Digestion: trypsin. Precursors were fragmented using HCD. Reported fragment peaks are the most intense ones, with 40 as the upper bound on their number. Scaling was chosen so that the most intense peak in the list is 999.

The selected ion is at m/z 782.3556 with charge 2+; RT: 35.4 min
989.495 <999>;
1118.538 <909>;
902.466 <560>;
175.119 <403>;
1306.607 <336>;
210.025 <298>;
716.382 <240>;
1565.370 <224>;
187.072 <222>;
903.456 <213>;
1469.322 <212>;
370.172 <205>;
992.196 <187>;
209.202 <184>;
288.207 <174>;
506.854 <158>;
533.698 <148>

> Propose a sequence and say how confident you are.
* AGEGMESWNWQIR, 0.99

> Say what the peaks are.
y1 +R at 175.12; y2 +I at 288.21; y5 +NWQ at 716.38; y6 +W at 902.47; y7 +S at 989.50; y8 +E at 1118.54; y10 +GM at 1306.61; int GE at 187.07

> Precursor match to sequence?
The calculated m/z is 782.3541, so the error is +1.9 ppm.